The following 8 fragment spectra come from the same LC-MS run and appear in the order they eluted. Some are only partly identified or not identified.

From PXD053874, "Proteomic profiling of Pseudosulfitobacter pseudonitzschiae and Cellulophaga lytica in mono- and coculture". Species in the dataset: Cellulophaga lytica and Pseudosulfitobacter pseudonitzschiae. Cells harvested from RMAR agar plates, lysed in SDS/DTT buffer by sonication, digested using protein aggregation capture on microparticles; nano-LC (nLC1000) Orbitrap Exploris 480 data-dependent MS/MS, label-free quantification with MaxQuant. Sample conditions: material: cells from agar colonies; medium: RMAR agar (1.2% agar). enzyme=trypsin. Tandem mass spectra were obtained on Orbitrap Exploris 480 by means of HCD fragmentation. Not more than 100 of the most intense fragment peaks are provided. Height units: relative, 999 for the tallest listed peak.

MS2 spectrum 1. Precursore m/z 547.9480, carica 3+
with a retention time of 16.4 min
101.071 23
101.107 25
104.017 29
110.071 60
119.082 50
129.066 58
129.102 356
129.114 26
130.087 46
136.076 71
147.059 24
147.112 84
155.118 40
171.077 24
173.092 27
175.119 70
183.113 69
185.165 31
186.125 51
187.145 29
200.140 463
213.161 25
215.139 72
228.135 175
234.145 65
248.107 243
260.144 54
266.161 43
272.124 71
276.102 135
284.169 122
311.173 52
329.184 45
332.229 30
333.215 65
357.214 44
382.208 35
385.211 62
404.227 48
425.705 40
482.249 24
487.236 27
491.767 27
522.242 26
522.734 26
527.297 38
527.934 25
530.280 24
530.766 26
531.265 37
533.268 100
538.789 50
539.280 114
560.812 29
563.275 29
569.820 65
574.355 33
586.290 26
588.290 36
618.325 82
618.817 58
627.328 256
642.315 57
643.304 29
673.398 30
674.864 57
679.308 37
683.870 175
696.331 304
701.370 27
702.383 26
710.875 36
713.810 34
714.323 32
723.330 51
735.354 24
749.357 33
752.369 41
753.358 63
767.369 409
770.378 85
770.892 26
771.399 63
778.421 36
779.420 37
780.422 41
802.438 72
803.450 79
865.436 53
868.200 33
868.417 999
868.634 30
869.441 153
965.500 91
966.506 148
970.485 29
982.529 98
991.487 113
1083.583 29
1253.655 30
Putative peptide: TC[+71.0371]LN[+0.9840]GVLVQDKDHK
Posterior probability: 90%
Neutral mass: 1640.822 Da
Peak annotations: 101.071: immonium Q, 101.107: immonium K, 110.071: immonium H, 129.102: y1-H2O, 130.087: y1-NH3, 147.112: y1, 248.107: a2, 266.161: y2-H2O, 272.124: internal N[+0.9840]GV, 276.102: b2, 284.169: y2, 491.767: y8++, 527.297: y4, 560.812: y10-H2O++, 569.820: y10++, 618.325: y11-H2O++, 618.817: y11-NH3++, 627.328: y11++, 642.315: y5, 674.864: y12-H2O++, 683.870: y12++, 752.369: y6-H2O, 753.358: y6-NH3, 770.378: y6, 770.892: y13++, 869.441: y7, 965.500: y8-NH3, 982.529: y8, 1253.655: y11

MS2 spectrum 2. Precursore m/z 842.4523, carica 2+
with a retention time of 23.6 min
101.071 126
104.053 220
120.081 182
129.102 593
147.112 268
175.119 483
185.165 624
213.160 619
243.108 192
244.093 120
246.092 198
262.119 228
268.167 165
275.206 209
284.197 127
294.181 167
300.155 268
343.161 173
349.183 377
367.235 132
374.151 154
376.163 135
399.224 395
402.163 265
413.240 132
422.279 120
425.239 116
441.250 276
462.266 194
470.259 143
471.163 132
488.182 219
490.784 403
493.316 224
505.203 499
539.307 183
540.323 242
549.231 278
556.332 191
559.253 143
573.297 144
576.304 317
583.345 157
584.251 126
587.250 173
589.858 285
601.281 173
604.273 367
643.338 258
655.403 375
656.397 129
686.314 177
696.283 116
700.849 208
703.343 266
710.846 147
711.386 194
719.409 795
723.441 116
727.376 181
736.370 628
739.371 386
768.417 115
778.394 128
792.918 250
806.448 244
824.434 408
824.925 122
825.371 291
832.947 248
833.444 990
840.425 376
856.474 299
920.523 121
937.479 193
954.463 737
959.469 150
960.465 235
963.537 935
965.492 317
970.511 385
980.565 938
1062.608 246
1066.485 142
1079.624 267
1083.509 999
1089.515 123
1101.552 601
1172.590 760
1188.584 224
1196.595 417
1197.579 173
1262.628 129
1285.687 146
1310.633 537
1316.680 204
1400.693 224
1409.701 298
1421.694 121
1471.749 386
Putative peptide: FNNEVVPVEVPQRR picked at isotope +1
Posterior probability: 99%
Intensity explained: 30%
Neutral mass: 1682.890 Da (M+1 peak)
Peak annotations: 101.071: immonium Q, 120.081: immonium F, 175.119: y1, 262.119: b2, 343.161: internal NEV, 376.163: b3, 425.239: internal EVVP, 488.182: b4-NH3, 490.784: y8++, 505.203: b4, 539.307: y4-NH3, 540.323: y9++, 556.332: y4, 587.250: b5-NH3, 589.858: y10++, 604.273: b5, 655.403: y5, 686.314: b6-NH3, 703.343: b6, 711.386: y12++, 768.417: y13++, 832.947: parent-H2O++, 833.444: parent-NH3++, 963.537: y8-NH3, 980.565: y8, 1062.608: y9-NH3, 1079.624: y9

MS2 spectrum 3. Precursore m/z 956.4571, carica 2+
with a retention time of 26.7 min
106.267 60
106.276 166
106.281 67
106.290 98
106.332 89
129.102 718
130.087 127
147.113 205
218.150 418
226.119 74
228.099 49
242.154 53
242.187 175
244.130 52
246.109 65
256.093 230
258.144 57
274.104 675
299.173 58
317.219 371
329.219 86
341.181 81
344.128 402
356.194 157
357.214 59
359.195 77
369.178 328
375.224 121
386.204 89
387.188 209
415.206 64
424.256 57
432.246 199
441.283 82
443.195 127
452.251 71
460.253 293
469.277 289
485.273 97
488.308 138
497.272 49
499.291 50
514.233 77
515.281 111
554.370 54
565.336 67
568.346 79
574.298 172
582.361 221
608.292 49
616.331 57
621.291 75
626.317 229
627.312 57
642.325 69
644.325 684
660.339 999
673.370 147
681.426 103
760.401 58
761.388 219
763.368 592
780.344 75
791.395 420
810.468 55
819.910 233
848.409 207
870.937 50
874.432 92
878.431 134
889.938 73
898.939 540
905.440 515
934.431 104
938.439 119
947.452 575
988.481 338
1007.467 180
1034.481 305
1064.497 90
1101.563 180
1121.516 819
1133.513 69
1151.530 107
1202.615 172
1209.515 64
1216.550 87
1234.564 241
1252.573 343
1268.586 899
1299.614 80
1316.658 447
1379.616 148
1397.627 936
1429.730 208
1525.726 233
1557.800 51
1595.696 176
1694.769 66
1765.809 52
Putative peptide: DGTLKEFSEGSTPMDVAK
Posterior probability: 99%
Intensity explained: 71%
Neutral mass: 1910.900 Da
Peak annotations: 129.102: y1-H2O, 130.087: y1-NH3, 147.113: y1, 218.150: y2, 242.187: internal LK, 246.109: a3, 256.093: b3-H2O, 258.144: internal KE, 274.104: b3, 317.219: y3, 344.128: internal PMD, 359.195: a4, 369.178: b4-H2O, 387.188: b4, 432.246: y4, 443.195: internal PMDV, 497.272: b5-H2O, 514.233: internal PMDVA, 515.281: b5, 616.331: a6, 626.317: b6-H2O, 642.325: y6-H2O, 644.325: b6, 660.339: y6, 761.388: y7, 763.368: y14++, 791.395: b7, 819.910: y15++, 878.431: b8, 889.938: y17-H2O++, 898.939: y17++, 905.440: y9, 947.452: parent-H2O++, 1007.467: b9, 1034.481: y10, 1064.497: b10, 1121.516: y11, 1133.513: b11-H2O, 1151.530: b11, 1234.564: b12-H2O, 1252.573: b12, 1268.586: y12, 1379.616: y13-H2O, 1397.627: y13, 1525.726: y14, 1595.696: b15, 1694.769: b16, 1765.809: b17

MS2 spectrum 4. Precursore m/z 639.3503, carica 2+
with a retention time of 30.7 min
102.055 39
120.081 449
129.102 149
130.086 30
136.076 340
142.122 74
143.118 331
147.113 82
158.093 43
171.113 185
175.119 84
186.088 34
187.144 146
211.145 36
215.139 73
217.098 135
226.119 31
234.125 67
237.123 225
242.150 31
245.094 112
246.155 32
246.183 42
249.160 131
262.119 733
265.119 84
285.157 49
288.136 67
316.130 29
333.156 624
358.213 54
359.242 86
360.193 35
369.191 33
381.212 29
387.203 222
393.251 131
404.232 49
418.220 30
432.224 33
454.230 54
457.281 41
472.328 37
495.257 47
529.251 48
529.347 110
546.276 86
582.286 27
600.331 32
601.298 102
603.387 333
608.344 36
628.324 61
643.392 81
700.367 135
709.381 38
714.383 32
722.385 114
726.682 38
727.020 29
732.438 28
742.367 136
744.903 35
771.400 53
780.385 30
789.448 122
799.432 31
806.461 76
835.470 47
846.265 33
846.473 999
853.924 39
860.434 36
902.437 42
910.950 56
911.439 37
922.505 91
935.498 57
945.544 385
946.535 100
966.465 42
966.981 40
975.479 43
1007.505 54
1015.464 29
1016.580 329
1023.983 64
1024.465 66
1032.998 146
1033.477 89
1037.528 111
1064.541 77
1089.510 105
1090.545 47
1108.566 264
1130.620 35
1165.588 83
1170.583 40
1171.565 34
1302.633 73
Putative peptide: FNAVGGEPIFVK
Posterior probability: 99%
Intensity explained: 51%
Neutral mass: 1276.686 Da
Peak annotations: 102.055: immonium E, 120.081: immonium F, 129.102: y1-H2O, 130.086: y1-NH3, 143.118: internal AV-CO, 147.113: y1, 158.093: internal NA-CO, 171.113: internal AV, 186.088: internal NA, 211.145: internal PI, 234.125: a2, 245.094: b2-NH3, 246.183: y2, 262.119: b2, 285.157: internal NAV, 316.130: b3-NH3, 333.156: b3, 358.213: internal PIF, 393.251: y3, 404.232: a4, 432.224: b4, 457.281: internal PIFV, 603.387: y5, 732.438: y6, 789.448: y7, 846.473: y8, 945.544: y9, 1016.580: y10, 1130.620: y11

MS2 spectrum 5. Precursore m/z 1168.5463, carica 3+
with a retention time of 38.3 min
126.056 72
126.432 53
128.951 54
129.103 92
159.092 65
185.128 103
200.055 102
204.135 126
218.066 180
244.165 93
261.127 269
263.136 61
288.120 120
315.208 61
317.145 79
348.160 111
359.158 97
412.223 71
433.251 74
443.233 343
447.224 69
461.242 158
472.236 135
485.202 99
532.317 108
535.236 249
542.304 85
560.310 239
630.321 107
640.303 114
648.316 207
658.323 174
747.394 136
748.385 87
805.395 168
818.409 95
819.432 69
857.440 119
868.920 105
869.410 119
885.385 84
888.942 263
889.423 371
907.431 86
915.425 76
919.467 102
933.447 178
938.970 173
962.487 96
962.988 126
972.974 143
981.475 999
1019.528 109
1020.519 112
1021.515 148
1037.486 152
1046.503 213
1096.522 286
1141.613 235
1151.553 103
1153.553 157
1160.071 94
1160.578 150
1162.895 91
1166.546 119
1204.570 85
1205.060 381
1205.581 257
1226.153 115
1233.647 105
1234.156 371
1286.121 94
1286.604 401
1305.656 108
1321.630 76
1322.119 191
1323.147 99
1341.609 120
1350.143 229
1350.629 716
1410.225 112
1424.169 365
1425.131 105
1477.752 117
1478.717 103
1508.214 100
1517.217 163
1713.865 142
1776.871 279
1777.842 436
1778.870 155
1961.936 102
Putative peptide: LATGEWFGAYCLTEPGAGSDANSGKTTAVLSEDGK
Posterior probability: 90%
Neutral mass: 3502.617 Da
Peak annotations: 129.103: y1-H2O, 159.092: immonium W, 185.128: b2, 204.135: y2, 288.120: internal TGE, 359.158: internal ATGE, 472.236: b5, 485.202: internal PGAGSD, 535.236: y5, 630.321: y6-H2O, 640.303: b6-H2O, 648.316: y6, 658.323: b6, 747.394: y7, 805.395: b7, 818.409: y8, 868.920: y18++, 915.425: b9-H2O, 919.467: y9, 933.447: b9, 972.974: y21-NH3++, 981.475: y21++, 1020.519: y10, 1037.486: y22-NH3++, 1096.522: b10, 1204.570: y25++, 1286.121: y26++, 1321.630: y27++, 1341.609: y28-NH3++, 1350.143: y28++, 1477.752: y15, 1508.214: y30-NH3++, 1961.936: y21

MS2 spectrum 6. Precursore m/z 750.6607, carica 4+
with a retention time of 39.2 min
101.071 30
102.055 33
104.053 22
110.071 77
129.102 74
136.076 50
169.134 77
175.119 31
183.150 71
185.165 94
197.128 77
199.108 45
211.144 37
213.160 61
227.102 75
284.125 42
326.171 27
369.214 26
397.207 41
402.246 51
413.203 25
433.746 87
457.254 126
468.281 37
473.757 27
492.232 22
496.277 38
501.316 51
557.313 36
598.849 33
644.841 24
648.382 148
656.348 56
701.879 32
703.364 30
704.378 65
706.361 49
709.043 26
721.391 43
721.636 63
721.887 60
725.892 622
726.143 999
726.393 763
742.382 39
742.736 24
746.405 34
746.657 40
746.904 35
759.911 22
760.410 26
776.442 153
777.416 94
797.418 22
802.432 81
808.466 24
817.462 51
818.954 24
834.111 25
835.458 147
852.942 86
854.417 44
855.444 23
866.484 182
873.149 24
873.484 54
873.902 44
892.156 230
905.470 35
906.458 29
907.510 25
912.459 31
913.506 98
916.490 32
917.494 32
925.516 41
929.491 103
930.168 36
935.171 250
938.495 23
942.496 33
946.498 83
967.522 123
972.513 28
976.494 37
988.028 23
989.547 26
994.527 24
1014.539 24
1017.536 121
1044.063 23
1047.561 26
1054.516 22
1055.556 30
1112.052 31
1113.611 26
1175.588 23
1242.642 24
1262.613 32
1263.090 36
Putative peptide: IVADAKEQSIIEGDKIIAQAQATIESEK picked at isotope +1
Posterior probability: 65%
Neutral mass: 2998.614 Da (M+1 peak)
Peak annotations: 101.071: immonium Q, 102.055: immonium E, 129.102: y1-H2O, 185.165: a2, 213.160: b2, 492.232: y4, 644.841: y12++, 706.361: y6, 855.444: b8, 905.470: y8, 929.491: y26+++, 942.496: b9, 972.513: y18++, 976.494: y9, 1047.561: b20++, 1055.556: b10, 1175.588: y11

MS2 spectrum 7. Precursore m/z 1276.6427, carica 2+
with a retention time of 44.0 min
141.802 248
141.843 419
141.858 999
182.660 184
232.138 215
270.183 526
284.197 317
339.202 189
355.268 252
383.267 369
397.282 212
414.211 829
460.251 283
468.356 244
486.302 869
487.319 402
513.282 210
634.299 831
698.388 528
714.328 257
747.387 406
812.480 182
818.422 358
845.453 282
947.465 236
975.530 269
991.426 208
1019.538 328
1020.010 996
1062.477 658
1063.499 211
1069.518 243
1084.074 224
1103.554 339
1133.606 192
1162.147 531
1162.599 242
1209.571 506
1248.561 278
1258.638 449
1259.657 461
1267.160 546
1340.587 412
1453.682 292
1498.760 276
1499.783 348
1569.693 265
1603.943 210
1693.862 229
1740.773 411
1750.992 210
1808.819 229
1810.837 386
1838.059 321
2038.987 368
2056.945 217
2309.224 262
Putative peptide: VGLLLSSAAGNDLMFDEALC[+71.0371]QQGK picked at isotope +1
Posterior probability: 85%
Next best: VGLLLSSAAGN[+0.9840]DLMFDEALC[+71.0371]QQGK (prob. 5%)
A deamidated peptide is hard to tell from a heavier isotope of the unmodified one.
Neutral mass: 2551.271 Da (M+1 peak)
Peak annotations (first sequence): 270.183: b3, 284.197: internal GLL, 383.267: b4, 397.282: internal GLLL, 460.251: y4, 634.299: y5, 747.387: y6, 812.480: b9, 818.422: y7, 947.465: y8, 1062.477: y9, 1209.571: y10, 1340.587: y11, 1453.682: y12, 1810.837: y16

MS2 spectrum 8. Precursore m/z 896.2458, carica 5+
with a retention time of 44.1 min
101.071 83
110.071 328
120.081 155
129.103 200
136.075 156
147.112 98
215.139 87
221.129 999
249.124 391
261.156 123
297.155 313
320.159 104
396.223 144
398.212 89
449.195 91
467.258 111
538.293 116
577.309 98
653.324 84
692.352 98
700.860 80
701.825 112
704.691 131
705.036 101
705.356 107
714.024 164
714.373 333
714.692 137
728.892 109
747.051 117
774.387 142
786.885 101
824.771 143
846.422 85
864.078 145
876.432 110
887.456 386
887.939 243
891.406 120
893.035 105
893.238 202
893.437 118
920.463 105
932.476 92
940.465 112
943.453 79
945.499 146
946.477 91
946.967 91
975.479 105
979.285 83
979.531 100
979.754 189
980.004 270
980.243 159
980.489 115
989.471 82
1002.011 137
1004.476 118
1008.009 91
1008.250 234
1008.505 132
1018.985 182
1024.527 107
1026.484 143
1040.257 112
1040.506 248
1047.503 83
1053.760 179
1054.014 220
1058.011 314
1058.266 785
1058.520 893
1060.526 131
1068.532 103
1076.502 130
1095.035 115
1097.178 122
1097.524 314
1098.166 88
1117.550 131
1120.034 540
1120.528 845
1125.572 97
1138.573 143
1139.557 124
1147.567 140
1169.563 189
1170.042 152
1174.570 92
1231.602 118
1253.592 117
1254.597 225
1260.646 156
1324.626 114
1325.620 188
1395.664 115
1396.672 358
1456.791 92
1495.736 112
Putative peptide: TFAEIFHLTKPDIFIDNHVSN[Deamidated]GADYQYTLTHLFTQHNK
Posterior probability: 95%
Intensity explained: 36%
Neutral mass: 4476.193 Da
Peak annotations: 101.071: immonium Q, 110.071: immonium H, 120.081: immonium F, 129.103: y1-H2O, 136.075: immonium Y, 147.112: y1, 221.129: a2, 249.124: b2, 261.156: y2, 320.159: b3, 398.212: y3, 449.195: b4, 692.352: b12-NH3++, 700.860: b12++, 714.024: b18+++, 747.051: b19+++, 774.387: y6, 846.422: b7, 887.456: y7, 1002.011: b17++, 1018.985: y17++, 1024.527: y8, 1026.484: y26+++, 1060.526: b9, 1076.502: y18++, 1097.178: y28+++, 1120.034: y19++, 1120.528: y19++ isotope, 1125.572: y9, 1169.563: y20++